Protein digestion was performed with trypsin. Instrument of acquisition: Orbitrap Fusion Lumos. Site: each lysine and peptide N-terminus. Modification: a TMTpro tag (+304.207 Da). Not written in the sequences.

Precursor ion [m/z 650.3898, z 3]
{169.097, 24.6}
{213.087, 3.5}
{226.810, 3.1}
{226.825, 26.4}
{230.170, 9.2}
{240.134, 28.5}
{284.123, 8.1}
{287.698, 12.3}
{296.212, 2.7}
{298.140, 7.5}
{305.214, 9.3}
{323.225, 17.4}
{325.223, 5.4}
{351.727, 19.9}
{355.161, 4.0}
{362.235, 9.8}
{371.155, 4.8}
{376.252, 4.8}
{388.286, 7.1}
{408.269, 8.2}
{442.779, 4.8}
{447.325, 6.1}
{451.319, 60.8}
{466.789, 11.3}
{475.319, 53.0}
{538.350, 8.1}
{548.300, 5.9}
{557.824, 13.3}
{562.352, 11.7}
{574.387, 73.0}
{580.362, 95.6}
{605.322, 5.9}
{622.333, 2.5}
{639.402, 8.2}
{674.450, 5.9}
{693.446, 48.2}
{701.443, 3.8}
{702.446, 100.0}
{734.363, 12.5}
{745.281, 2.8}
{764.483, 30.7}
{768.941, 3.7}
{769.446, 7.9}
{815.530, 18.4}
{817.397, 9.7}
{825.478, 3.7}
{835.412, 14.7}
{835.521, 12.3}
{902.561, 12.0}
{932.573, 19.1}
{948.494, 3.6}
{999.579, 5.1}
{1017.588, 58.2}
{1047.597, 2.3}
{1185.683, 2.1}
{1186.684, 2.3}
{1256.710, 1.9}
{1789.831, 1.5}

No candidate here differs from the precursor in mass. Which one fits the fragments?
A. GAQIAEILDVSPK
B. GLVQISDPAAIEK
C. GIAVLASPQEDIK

Best fit: B
b and y ions with a match: 2 for A, 17 for B and 3 for C.

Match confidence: 0.99
Peak assignments:
  451.319 y1
  580.362 y2
  693.446 y3
  764.483 y4
  835.521 y5
  932.573 y6
  466.789 y6^2
  1047.597 y7
  362.235 b1
  475.319 b2
  574.387 b3
  702.446 b4
  815.530 b5
  902.561 b6
  1017.588 b7
  1185.683 b9
  1256.710 b10
  562.352 y2-18
  999.579 b7-18
  447.325 a2
  674.450 a4
  169.097 int. PA
  213.087 int. DP
  240.134 int. PAA
  284.123 int. DPA
  355.161 int. DPAA
  371.155 int. SDPA
  305.214 tag ion
  1186.684 b9 iso1